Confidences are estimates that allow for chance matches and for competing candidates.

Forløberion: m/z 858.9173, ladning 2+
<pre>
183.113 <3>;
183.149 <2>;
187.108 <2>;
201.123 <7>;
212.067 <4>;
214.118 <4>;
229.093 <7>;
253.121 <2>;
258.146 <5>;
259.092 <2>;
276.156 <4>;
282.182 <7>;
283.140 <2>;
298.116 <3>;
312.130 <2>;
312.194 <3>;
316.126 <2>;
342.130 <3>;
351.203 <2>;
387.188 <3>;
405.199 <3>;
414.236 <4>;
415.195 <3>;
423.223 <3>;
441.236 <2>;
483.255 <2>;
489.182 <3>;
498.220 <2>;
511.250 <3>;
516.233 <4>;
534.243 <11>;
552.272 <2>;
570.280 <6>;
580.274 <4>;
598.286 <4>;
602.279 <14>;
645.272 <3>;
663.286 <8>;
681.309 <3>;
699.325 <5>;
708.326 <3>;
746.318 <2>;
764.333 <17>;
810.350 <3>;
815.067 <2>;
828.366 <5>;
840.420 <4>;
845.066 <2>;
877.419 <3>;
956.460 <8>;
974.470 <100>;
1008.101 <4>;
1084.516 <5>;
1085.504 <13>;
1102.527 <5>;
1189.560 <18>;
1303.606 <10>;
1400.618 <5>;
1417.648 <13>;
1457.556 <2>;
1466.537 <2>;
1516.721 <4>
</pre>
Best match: LSVNNSQPLTEEEEK - confident
Modified residues: none; Calculated mass: 1715.8214 Da; From protein: ISWI chromatin-remodeling complex ATPase ISW1 (ISW1, P38144); Measured neutral mass: 1715.820 Da
Explained peaks:
276.156 y2 +EK
405.199 y3 +E
534.243 y4 +E
663.286 y5 +E
764.333 y6 +T
877.419 y7 +L
974.470 y8 +P
1102.527 y9 +Q
1189.560 y10 +S
1303.606 y11 +N
1417.648 y12 +N
1516.721 y13 +V
201.123 b2 +LS
414.236 b4 +VN
840.420 b8
258.146 y2-H2O
387.188 y3-H2O
516.233 y4-H2O
645.272 y5-H2O
746.318 y6-H2O
956.460 y8-H2O
1084.516 y9-H2O
1085.504 y9-NH3
1400.618 y12-NH3
183.113 b2-H2O
282.182 b3-H2O
511.250 b5-NH3
598.286 b6-NH3
187.108 internal SV
214.118 internal VN
229.093 internal NN
259.092 internal EE
298.116 internal NNS-H2O
312.194 internal PLT
316.126 internal NNS
415.195 internal SVNN
441.236 internal PLTE
489.182 internal TEEE
570.280 internal PLTEE
699.325 internal PLTEEE

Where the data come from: Sample species: Saccharomyces cerevisiae. The sample: material: affinity pull-down eluate. For digestion, trypsin was used. The instrument in this experiment was Orbitrap Fusion Lumos. Multiply charged fragments may be listed at their singly charged m/z, since the data were charge-deconvoluted.